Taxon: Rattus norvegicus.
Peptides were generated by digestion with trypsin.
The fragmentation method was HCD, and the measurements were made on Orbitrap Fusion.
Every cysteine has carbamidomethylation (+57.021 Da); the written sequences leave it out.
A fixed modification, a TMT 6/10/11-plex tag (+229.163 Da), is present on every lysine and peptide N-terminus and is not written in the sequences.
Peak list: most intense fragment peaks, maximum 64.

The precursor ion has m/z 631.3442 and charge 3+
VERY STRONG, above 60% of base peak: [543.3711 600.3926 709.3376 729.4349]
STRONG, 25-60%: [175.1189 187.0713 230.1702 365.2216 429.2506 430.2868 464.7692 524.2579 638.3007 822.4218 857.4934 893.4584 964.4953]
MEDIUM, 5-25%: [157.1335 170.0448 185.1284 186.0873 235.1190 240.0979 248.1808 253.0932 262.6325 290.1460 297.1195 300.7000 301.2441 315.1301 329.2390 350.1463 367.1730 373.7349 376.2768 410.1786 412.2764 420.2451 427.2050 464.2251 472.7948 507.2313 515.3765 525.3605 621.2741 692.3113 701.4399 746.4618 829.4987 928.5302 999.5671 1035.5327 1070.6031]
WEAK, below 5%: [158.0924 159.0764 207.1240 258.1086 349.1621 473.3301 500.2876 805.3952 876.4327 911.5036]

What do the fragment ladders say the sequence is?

For the precursor at m/z 631.3442 in charge state 3+, the neutral mass is 1891.011 Da.

y ions, from the C-terminus, starting at water plus a proton (19.018):
y1 175.1189: +156.1011 = R
y2 290.1460: +115.0271 = D
y3 427.2050: +137.0590 = H
y4 524.2579: +97.0529 = P
y5 638.3007: +114.0428 = N
y6 709.3376: +71.0369 = A
y7 822.4218: +113.0842 = L/I
y8 893.4584: +71.0366 = A
y9 964.4953: +71.0369 = A
y10 1035.5327: +71.0374 = A
End of the y ladder to MH+: 856.49 = a gap, not read here

Here is the b series, read from the N-terminus and starting from a proton (1.007):
b1 329.2390: +328.2317 = V with the terminal +229.16
b2 430.2868: +101.0478 = T
b3 543.3711: +113.0843 = L/I
b4 600.3926: +57.0215 = G
b5 729.4349: +129.0423 = E
b6 857.4934: +128.0585 = Q
b7 928.5302: +71.0368 = A
b8 999.5671: +71.0369 = A
b9 1070.6031: +71.0360 = A

The match is VTLGEQAAALANPHDR (calculated mass 1891.011 Da). Caveat: nothing in these steps tells L from I.

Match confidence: confident
Explained peaks:
internal AL-CO 157.13
y1-NH3 158.09
internal GE-CO 159.08
y1 175.12
internal AL 185.13
internal AN 186.09
internal GE 187.07
internal PH-CO 207.12
tag ion 230.17
internal PH 235.12
internal EQ-H2O 240.10
internal HD 253.09
internal EQ 258.11
y4^2 262.63
y2 290.15
internal GEQ-H2O 297.12
a1 301.24
internal GEQ 315.13
b1 329.24
internal NPH 349.16
internal PHD 350.15
y3-NH3 410.18
b2-H2O 412.28
y3 427.21
b2 430.29
y4-NH3 507.23
a3 515.38
y4 524.26
b3-H2O 525.36
b3 543.37
b4 600.39
y5-NH3 621.27
y5 638.30
y6-NH3 692.31
a5 701.44
y6 709.34
b5 729.43
y7-NH3 805.40
y7 822.42
a6 829.50
b6 857.49
y8-NH3 876.43
y8 893.46
b7-NH3 911.50
b7 928.53
y9 964.50
b8 999.57
y10 1035.53
b9 1070.60